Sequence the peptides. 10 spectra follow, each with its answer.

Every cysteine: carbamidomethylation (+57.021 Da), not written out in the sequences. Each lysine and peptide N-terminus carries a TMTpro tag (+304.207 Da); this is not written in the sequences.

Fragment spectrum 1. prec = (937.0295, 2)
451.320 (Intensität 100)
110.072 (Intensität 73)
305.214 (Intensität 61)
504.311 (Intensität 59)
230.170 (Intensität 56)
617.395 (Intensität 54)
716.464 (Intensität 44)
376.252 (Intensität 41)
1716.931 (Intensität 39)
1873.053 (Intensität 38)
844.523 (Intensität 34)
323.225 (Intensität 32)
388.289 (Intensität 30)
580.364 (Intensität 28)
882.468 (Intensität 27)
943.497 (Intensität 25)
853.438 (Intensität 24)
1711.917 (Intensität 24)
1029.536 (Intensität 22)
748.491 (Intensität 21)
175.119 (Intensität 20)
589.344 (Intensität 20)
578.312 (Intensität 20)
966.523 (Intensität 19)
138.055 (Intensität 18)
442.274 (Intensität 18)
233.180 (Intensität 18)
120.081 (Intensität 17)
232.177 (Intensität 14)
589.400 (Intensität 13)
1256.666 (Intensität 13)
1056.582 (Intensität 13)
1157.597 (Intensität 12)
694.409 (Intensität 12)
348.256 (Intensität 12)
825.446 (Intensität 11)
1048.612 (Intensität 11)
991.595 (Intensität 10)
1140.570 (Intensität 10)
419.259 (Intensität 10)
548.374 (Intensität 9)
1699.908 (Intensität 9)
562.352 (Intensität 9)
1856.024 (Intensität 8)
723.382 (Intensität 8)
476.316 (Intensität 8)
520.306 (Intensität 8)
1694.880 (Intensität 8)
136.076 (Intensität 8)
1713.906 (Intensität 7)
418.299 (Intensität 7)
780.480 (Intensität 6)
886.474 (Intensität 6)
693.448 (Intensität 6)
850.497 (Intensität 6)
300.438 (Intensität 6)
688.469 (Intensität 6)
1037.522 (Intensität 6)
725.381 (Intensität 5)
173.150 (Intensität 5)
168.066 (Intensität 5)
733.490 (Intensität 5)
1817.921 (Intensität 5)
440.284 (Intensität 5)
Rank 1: AQIVQFGMNEK
Est. probability: 0.99
Close rivals: none
Annotated peaks:
- 120.081: Imm-F
- 305.214: whole tag
- 348.256: a1
- 376.252: b1
- 451.320: y1
- 476.316: a2
- 504.311: b2
- 562.352: y2-H2O
- 580.364: y2
- 589.400: a3
- 617.395: b3
- 688.469: a4
- 694.409: y3
- 716.464: b4
- 825.446: y4
- 844.523: b5
- 882.468: y5
- 991.595: b6
- 1029.536: y6
- 1048.612: b7
- 1140.570: y7-NH3
- 1157.597: y7
- 1256.666: y8
- 1873.053: precursor

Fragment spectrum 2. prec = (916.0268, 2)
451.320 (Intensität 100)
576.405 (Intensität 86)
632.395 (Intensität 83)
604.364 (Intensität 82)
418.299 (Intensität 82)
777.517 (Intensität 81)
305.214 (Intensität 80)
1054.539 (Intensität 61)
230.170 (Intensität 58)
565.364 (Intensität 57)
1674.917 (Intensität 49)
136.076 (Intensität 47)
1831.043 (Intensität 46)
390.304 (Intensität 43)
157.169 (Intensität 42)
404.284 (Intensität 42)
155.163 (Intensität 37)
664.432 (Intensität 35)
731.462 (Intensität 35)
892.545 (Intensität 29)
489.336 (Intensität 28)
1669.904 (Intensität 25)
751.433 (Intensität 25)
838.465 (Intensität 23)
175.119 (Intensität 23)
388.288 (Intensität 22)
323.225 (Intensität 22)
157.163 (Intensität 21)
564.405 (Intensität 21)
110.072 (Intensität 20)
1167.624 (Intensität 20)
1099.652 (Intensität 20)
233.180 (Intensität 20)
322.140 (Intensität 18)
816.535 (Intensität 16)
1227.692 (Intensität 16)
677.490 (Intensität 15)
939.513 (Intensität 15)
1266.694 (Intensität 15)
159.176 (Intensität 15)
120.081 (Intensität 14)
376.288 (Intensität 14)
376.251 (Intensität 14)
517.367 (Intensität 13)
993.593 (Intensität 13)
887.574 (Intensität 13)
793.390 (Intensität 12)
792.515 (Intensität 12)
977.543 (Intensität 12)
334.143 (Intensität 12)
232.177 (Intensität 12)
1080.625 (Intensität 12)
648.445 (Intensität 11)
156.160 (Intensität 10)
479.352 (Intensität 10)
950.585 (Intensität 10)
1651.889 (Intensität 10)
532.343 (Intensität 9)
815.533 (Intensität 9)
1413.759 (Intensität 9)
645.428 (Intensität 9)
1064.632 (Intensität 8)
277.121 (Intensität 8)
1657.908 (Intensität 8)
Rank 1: IADFSTN[+0.9840]LVNK
Est. probability: 0.99
Close rivals: none
Annotated peaks:
- 120.081: Imm-F
- 305.214: whole tag
- 334.143: ADF internal
- 390.304: a1
- 418.299: b1
- 451.320: y1
- 489.336: b2
- 565.364: y2
- 604.364: b3
- 664.432: y3
- 751.433: b4
- 777.517: y4
- 838.465: b5
- 892.545: y5
- 939.513: b6
- 993.593: y6
- 1054.539: b7
- 1080.625: y7
- 1167.624: b8
- 1227.692: y8
- 1266.694: b9
- 1413.759: y10
- 1831.043: precursor

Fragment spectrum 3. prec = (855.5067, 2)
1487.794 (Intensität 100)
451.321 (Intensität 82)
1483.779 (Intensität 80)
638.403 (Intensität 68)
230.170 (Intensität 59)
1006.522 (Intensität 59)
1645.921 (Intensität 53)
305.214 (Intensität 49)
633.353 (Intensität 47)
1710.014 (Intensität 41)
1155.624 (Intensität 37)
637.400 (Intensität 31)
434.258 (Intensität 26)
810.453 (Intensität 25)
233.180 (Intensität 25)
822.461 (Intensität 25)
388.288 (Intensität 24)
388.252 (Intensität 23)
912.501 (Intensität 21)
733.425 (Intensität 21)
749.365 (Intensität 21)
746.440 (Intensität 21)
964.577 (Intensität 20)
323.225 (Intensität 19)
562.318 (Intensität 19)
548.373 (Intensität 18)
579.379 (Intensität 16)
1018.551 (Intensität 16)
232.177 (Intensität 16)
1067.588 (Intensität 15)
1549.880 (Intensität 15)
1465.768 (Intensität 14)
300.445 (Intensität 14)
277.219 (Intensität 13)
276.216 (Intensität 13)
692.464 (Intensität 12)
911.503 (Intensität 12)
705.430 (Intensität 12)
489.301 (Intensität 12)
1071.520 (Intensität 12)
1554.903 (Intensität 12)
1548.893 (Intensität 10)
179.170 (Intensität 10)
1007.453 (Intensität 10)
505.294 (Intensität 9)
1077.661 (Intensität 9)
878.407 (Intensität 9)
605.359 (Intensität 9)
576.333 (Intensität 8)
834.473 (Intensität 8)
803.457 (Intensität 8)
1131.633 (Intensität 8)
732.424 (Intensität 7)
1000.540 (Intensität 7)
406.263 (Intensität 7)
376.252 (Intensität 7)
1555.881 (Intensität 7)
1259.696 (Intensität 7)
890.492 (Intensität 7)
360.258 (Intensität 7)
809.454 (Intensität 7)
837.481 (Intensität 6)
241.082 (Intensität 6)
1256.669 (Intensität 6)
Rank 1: EQALGSQLQK
Est. probability: 0.99
Close rivals: none
Annotated peaks:
- 305.214: whole tag
- 406.263: a1
- 434.258: b1
- 451.321: y1
- 562.318: b2
- 579.379: y2
- 605.359: a3
- 633.353: b3
- 692.464: y3
- 746.440: b4
- 803.457: b5
- 890.492: b6
- 964.577: y6
- 1000.540: b7-H2O
- 1018.551: b7
- 1077.661: y7
- 1131.633: b8
- 1259.696: b9
- 1710.014: precursor

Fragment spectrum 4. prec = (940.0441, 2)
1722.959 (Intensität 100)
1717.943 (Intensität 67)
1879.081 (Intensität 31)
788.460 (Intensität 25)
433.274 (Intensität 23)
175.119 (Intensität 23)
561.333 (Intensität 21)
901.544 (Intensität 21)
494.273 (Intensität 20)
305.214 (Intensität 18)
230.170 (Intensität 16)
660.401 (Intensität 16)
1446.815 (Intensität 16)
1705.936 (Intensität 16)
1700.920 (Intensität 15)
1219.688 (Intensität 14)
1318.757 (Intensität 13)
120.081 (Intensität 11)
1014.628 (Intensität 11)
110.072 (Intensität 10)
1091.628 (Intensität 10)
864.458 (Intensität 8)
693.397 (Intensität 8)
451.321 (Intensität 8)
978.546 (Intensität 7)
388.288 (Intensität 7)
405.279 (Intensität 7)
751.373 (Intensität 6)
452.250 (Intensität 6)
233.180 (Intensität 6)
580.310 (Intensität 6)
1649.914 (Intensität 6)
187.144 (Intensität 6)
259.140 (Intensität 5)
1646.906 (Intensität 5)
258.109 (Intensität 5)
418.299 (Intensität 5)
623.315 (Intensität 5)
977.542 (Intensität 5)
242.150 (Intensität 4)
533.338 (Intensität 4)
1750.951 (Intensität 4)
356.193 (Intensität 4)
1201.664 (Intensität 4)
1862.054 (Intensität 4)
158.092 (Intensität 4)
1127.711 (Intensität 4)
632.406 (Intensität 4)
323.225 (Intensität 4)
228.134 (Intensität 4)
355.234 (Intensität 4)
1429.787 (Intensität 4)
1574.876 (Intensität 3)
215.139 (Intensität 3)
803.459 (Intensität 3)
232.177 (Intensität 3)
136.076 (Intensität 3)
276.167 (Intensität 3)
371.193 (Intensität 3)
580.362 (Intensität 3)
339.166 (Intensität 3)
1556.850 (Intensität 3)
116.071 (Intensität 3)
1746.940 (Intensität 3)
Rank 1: QQVQILLQEFATR picked at isotope +1
Est. probability: 0.99
Close rivals: none
Annotated peaks:
- 120.081: Imm-F
- 158.092: y1-NH3
- 175.119: y1
- 259.140: y2-NH3
- 276.167: y2
- 305.214: whole tag
- 355.234: QIL internal
- 356.193: QVQ internal
- 371.193: LQE internal
- 405.279: a1
- 433.274: b1
- 494.273: y4
- 533.338: a2
- 561.333: b2
- 623.315: y5
- 632.406: a3
- 660.401: b3
- 751.373: y6
- 788.460: b4
- 864.458: y7
- 901.544: b5
- 977.542: y8
- 978.546: y8 iso1
- 1014.628: b6
- 1127.711: b7
- 1201.664: y10-NH3

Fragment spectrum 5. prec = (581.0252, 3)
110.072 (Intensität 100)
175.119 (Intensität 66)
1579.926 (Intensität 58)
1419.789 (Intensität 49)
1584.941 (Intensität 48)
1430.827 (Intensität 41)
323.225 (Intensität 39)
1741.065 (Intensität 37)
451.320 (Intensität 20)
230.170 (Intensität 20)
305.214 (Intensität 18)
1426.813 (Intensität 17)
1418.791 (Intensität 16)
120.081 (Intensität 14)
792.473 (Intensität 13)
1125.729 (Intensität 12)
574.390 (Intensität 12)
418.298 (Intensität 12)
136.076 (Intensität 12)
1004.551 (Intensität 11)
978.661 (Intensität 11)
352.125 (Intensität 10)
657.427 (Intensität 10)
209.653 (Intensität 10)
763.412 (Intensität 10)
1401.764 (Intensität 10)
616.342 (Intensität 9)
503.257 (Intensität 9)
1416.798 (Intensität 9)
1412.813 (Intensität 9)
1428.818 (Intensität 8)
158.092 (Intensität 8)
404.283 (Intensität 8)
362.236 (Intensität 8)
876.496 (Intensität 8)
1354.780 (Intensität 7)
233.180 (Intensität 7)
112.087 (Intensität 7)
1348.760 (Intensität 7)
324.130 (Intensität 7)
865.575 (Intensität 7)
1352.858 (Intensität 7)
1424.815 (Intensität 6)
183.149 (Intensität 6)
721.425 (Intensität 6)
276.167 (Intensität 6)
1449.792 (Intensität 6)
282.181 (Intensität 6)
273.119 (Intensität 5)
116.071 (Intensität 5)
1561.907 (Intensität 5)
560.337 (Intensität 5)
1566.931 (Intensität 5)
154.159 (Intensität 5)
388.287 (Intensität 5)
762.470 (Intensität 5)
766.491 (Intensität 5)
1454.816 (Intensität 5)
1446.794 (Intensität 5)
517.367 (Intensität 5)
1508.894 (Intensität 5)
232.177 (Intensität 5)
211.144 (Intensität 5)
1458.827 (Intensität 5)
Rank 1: KQLFLGGVDR
Est. probability: 0.99
Close rivals: none
Annotated peaks:
- 112.087: Imm-R-NH3
- 120.081: Imm-F
- 158.092: y1-NH3
- 175.119: y1
- 273.119: y2-NH3
- 305.214: whole tag
- 503.257: y5
- 616.342: y6
- 763.412: y7
- 865.575: b2
- 876.496: y8
- 978.661: b3
- 1004.551: y9
- 1125.729: b4
- 1352.858: b7
- 1741.065: precursor

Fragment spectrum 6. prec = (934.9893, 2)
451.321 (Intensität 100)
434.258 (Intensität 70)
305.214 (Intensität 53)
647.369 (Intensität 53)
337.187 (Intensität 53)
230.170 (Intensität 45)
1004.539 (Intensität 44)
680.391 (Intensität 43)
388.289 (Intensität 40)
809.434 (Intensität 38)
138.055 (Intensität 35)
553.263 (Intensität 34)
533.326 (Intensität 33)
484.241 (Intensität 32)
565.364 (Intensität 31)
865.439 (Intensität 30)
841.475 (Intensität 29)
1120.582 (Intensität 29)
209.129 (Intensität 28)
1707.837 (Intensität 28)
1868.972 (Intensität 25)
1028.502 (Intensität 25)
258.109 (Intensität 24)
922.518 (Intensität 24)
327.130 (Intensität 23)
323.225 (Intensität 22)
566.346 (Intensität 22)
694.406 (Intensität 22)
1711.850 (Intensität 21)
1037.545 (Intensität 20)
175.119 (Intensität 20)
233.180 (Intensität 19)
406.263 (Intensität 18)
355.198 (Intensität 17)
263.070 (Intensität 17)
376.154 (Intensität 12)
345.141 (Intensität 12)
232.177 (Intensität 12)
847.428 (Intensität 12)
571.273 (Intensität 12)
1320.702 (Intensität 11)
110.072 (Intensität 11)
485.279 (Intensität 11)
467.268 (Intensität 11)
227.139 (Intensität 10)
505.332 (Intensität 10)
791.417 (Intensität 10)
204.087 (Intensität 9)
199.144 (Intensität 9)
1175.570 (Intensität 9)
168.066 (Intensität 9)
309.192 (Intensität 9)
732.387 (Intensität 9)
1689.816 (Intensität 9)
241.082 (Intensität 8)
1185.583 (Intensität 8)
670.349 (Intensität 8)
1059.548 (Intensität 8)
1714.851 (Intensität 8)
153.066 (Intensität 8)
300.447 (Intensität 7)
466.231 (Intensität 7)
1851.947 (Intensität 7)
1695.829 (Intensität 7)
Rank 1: EVNW[+31.9898]YFENK
Est. probability: 0.90
Close rivals: none
Annotated peaks:
- 305.214: whole tag
- 406.263: a1
- 434.258: b1
- 451.321: y1
- 505.332: a2
- 533.326: b2
- 565.364: y2
- 647.369: b3
- 694.406: y3
- 841.475: y4
- 847.428: b4-H2O
- 865.439: b4
- 1004.539: y5
- 1028.502: b5
- 1175.570: b6
- 1868.972: precursor

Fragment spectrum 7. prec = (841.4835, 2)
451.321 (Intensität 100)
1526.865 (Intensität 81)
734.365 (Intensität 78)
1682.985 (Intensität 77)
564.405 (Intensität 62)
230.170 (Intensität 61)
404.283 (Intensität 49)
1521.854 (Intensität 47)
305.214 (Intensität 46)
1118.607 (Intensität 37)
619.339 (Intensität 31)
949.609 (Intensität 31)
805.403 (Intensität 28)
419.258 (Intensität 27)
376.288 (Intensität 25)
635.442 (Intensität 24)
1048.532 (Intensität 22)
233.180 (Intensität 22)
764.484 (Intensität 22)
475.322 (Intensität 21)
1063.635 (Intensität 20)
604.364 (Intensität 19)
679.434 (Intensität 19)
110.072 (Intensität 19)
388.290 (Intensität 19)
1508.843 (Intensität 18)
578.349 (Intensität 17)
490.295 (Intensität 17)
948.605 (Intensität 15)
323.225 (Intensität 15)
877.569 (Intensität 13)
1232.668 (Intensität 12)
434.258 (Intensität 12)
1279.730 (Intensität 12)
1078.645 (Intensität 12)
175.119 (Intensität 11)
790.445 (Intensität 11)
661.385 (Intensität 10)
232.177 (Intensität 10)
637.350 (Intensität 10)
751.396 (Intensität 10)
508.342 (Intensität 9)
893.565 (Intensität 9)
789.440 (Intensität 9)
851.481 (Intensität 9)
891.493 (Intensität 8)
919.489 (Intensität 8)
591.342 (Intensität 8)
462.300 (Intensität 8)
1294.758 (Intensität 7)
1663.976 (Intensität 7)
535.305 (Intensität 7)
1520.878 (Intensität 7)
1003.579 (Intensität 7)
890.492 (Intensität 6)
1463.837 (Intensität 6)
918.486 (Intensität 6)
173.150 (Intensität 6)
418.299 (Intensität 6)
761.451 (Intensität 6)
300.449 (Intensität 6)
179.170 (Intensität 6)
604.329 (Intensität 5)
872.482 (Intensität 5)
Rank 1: NAEN[+0.9840]AIEALK
Est. probability: 0.99
Close rivals: none
Annotated peaks:
- 305.214: whole tag
- 419.258: b1
- 451.321: y1
- 462.300: a2
- 490.295: b2
- 564.405: y2
- 591.342: a3
- 619.339: b3
- 635.442: y3
- 734.365: b4
- 764.484: y4
- 805.403: b5
- 877.569: y5
- 890.492: a6
- 918.486: b6
- 948.605: y6
- 1063.635: y7

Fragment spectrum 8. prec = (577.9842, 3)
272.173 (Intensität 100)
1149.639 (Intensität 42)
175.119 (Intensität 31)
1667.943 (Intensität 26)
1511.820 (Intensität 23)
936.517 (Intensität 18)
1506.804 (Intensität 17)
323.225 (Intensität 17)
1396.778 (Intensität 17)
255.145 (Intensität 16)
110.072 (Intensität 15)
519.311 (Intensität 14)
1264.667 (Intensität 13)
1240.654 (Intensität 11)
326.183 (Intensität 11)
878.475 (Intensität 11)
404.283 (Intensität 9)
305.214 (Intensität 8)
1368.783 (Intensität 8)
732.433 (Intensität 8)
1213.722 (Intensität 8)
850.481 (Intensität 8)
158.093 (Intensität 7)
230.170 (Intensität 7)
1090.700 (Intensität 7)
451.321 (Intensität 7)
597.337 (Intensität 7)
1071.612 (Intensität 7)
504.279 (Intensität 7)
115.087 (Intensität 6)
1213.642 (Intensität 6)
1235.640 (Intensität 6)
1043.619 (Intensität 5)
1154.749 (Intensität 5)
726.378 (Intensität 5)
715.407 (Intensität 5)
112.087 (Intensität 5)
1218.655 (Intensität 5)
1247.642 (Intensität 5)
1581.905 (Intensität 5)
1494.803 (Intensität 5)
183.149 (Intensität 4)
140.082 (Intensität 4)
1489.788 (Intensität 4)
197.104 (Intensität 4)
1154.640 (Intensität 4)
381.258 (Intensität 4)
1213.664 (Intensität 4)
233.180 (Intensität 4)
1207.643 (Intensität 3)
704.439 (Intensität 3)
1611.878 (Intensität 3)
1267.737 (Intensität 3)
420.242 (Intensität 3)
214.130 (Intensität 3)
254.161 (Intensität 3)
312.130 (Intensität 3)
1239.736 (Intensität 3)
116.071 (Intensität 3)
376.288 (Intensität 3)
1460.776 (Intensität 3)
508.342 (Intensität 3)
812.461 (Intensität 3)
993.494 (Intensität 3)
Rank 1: VN[+0.9840]GRPLEM[+15.9949]IEPR
Est. probability: 0.99
Close rivals: none
Annotated peaks:
- 112.087: Imm-R-NH3
- 158.093: y1-NH3
- 175.119: y1
- 254.161: y2-H2O
- 255.145: y2-NH3
- 272.173: y2
- 305.214: whole tag
- 376.288: a1
- 404.283: b1
- 519.311: b2
- 597.337: y5-CH4SO
- 704.439: a4
- 715.407: b4-NH3
- 726.378: y6-CH4SO
- 732.433: b4
- 812.461: b5-NH3
- 936.517: y8-CH4SO
- 1043.619: a7
- 1071.612: b7
- 1149.639: y10-CH4SO
- 1213.642: y10
- 1218.655: b8
- 1264.667: y11-CH4SO
- 1267.737: b9-CH4SO
- 1396.778: b10-CH4SO
- 1460.776: b10

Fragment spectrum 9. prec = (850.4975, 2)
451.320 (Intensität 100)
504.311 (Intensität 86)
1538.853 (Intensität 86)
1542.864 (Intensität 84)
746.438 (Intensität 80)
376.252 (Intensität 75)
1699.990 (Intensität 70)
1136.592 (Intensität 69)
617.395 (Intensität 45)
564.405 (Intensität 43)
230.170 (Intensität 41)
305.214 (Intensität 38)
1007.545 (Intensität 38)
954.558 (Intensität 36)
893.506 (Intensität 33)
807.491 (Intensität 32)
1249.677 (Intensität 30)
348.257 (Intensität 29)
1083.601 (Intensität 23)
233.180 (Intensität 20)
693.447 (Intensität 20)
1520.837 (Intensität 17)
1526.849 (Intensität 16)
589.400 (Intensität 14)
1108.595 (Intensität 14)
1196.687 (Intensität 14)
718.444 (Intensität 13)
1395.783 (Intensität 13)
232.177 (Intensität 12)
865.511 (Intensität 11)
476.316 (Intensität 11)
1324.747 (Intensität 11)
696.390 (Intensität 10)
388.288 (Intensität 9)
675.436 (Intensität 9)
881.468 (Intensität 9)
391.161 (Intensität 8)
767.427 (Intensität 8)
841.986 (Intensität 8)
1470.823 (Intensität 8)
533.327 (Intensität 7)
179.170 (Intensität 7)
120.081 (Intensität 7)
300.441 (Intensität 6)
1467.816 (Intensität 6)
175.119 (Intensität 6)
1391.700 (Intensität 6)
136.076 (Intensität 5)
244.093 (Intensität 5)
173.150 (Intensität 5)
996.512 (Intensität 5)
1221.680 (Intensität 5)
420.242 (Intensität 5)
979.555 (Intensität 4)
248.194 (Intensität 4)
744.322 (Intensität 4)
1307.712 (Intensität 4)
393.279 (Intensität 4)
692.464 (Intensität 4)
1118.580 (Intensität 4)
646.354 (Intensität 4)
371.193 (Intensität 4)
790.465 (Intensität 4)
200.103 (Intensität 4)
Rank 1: AQLEFNQ[+0.9840]IK
Est. probability: 0.99
Close rivals: none
Annotated peaks:
- 120.081: Imm-F
- 244.093: NQ[+0.9840] internal
- 305.214: whole tag
- 348.257: a1
- 371.193: QLE internal
- 376.252: b1
- 391.161: EFN internal
- 451.320: y1
- 476.316: a2
- 504.311: b2
- 564.405: y2
- 589.400: a3
- 617.395: b3
- 675.436: y3-H2O
- 693.447: y3
- 718.444: a4
- 746.438: b4
- 790.465: y4-NH3
- 807.491: y4
- 841.986: precursor-NH3²⁺
- 865.511: a5
- 893.506: b5
- 954.558: y5
- 979.555: a6
- 1007.545: b6
- 1083.601: y6
- 1108.595: a7
- 1118.580: b7-H2O
- 1136.592: b7
- 1196.687: y7
- 1221.680: a8
- 1249.677: b8
- 1307.712: y8-NH3
- 1324.747: y8
- 1699.990: precursor

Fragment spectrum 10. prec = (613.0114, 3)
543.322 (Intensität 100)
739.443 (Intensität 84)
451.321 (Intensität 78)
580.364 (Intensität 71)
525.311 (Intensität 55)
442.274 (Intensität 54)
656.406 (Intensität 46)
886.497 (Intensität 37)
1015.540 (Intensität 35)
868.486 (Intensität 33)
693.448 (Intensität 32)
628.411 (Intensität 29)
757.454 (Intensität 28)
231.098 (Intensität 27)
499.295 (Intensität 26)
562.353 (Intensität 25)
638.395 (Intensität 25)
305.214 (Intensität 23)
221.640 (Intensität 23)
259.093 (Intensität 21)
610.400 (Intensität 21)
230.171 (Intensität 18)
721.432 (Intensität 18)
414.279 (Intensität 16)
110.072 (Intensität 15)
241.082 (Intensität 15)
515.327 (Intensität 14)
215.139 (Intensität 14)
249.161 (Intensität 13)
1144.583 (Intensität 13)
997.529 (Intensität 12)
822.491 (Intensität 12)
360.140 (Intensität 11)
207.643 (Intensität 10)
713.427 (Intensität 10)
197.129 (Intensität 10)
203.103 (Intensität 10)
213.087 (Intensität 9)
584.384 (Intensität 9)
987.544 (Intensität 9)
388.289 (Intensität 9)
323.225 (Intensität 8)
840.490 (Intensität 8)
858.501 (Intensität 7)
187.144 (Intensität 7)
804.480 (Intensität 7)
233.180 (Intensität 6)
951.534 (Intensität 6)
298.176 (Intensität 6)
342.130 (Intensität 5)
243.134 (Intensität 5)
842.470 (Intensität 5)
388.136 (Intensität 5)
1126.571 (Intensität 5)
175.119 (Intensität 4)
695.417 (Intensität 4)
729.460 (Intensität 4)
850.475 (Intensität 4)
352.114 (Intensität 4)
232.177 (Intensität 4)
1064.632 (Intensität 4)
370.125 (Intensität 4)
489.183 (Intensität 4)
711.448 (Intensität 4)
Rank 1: HTLTEEELEK
Est. probability: 0.99
Close rivals: none
Annotated peaks:
- 110.072: Imm-H
- 187.144: TL-CO internal
- 197.129: TL-H2O internal
- 203.103: TE-CO internal
- 213.087: TE-H2O internal
- 215.139: TL internal
- 221.640: b1²⁺
- 231.098: TE internal
- 241.082: EE-H2O internal
- 243.134: EL internal
- 259.093: EE internal
- 305.214: whole tag
- 342.130: TEE-H2O internal
- 360.140: TEE internal
- 370.125: EEE-H2O internal
- 388.136: EEE internal
- 414.279: a1
- 442.274: b1
- 451.321: y1
- 489.183: TEEE internal
- 515.327: a2
- 525.311: b2-H2O
- 543.322: b2
- 562.353: y2-H2O
- 580.364: y2
- 628.411: a3
- 638.395: b3-H2O
- 656.406: b3
- 693.448: y3
- 729.460: a4
- 739.443: b4-H2O
- 757.454: b4
- 804.480: y4-H2O
- 822.491: y4
- 858.501: a5
- 868.486: b5-H2O
- 886.497: b5
- 951.534: y5
- 987.544: a6
- 997.529: b6-H2O
- 1015.540: b6
- 1126.571: b7-H2O
- 1144.583: b7

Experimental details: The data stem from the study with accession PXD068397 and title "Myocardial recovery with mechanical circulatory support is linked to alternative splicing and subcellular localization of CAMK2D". The sample comes from Homo sapiens. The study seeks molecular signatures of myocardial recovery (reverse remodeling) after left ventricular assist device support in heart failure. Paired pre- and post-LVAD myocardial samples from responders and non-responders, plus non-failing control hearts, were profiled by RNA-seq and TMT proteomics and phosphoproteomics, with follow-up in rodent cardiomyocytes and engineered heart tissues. Protein digestion was performed with trypsin. Spectra were acquired on Q Exactive HF-X. Charge deconvolution was applied to those fragments whose charge was readable.